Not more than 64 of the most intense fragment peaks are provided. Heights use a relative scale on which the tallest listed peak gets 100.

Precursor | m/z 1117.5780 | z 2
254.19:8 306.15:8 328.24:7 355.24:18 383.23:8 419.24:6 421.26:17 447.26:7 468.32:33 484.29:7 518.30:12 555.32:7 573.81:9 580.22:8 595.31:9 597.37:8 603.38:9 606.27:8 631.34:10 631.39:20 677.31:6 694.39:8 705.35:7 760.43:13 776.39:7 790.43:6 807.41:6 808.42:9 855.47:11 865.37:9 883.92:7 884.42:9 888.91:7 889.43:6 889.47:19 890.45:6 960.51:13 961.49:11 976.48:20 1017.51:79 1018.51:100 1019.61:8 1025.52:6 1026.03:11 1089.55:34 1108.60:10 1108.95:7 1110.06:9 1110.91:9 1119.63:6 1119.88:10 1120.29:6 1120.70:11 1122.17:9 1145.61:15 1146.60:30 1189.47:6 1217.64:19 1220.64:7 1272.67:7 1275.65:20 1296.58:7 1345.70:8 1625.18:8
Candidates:
#1 ALVALYEEAEKPNNAAEFVR - 0.99
Calculated monoisotopic mass: 2233.1379 Da
Precursor mass error: +1.6 ppm
Matched intensity: 52%
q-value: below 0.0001
Stretches of unproven order: A1-L2, V3-A4, P12-A15, A16-E17, F18-R20
Labelled peaks: {"355.24": "b4", "421.26": "y3", "447.26": "int. VALY", "468.32": "b5", "603.38": "a6", "631.39": "b6", "760.43": "b7", "807.41": "b15^2", "883.92": "y15^2", "884.42": "y15^2 M+1", "889.47": "b8", "960.51": "b9", "1017.51": "y9", "1018.51": "y9 M+1", "1025.52": "y18^2", "1026.03": "y18^2 M+1", "1089.55": "b10", "1145.61": "y10", "1217.64": "b11", "1345.70": "y12"}

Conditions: The origin of the sample is Adineta vaga. The sample: material: whole animal soluble protein extract. Digestion of the proteins employed trypsin. Data acquired on timsTOF Pro.